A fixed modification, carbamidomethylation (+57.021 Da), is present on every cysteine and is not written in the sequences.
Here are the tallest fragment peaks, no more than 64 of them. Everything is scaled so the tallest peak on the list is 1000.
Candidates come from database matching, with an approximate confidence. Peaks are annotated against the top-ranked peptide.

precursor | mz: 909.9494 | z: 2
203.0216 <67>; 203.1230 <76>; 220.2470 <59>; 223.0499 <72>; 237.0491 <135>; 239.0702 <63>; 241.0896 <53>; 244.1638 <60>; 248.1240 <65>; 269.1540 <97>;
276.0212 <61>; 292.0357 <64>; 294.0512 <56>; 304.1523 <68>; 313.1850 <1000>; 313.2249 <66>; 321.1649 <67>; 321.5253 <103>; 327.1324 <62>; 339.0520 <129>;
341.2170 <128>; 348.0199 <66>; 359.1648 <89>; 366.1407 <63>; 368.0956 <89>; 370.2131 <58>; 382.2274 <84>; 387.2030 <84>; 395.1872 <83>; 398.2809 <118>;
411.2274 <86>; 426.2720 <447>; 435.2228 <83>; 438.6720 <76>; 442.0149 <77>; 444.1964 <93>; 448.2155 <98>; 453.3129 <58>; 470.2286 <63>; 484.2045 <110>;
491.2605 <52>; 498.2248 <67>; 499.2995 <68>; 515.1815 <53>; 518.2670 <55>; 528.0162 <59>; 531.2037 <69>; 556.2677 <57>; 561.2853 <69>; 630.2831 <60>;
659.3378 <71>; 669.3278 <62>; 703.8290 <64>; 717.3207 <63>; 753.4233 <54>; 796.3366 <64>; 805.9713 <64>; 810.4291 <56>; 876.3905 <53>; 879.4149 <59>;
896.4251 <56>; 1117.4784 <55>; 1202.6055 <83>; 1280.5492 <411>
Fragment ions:
y4	630.28
y5 +S	717.32
y9	1117.48
y10 +Y	1280.55
b3 +VVN	313.19
b4 +L	426.27
int(NLL)	341.22
Rank 1: VVNLLYGEDVSYYER 90%
Modified residues: none; Molecular formula: C83H123N19O27; Calculated mass: 1817.8836 Da; Precursor error: +0.4 ppm; Intensity explained: 34%; Cleavages seen: 6 of 14; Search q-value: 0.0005; Protein's organism: Saccharomyces cerevisiae

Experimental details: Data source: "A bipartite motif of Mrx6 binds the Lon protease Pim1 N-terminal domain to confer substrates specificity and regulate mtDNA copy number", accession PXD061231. The sample was sourced from Saccharomyces cerevisiae. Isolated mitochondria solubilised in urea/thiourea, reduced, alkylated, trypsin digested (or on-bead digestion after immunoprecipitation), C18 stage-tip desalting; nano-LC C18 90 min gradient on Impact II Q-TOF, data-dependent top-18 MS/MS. The sample: material: mitochondria. The digestion used trypsin. Instrument | impact II. These are deconvoluted peaks, so an ion of higher charge, the precursor included, can appear at its 1+ m/z.